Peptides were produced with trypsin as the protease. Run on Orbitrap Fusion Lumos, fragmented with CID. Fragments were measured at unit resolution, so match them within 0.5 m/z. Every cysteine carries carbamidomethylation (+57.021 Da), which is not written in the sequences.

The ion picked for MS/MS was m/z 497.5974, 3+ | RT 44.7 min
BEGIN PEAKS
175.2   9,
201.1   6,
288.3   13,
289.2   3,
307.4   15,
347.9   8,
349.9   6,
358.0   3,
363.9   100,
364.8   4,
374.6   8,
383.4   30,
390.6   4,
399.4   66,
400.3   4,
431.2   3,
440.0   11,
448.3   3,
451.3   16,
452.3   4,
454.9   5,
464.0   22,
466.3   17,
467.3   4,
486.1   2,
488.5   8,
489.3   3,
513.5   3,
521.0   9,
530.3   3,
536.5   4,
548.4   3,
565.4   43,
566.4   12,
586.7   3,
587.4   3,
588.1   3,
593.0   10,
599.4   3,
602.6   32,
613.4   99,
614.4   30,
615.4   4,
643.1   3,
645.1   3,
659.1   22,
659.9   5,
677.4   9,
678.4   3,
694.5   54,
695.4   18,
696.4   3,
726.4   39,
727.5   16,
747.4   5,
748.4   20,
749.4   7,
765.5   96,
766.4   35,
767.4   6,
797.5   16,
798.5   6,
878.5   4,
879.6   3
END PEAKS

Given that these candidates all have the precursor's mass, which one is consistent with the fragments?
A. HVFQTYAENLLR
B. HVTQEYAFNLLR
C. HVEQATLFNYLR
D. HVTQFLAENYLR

Answer: D

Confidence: high
Fragment assignments: 175.2 y1; 288.3 y2; 307.4 b5 2+; 347.9 y5 2+; 363.9 b6 2+; 383.4 y6 2+; 399.4 b7 2+; 440.0 y7 2+; 448.3 b4-H2O; 451.3 y3; 452.3 y3 13C; 464.0 b8 2+; 466.3 b4; 467.3 b4 13C; 513.5 y8 2+; 521.0 b9 2+; 548.4 y4-NH3; 565.4 y4; 566.4 y4 13C; 602.6 b10 2+; 613.4 b5; 614.4 b5 13C; 659.1 b11 2+; 677.4 y11 2+ or y5-NH3; 694.5 y5; 695.4 y5 13C; 726.4 b6; 727.5 b6 13C; 747.4 y6-H2O; 748.4 y6-NH3; 749.4 y6-NH3 13C; 765.5 y6; 766.4 y6 13C; 797.5 b7; 798.5 b7 13C; 878.5 y7; 879.6 y7 13C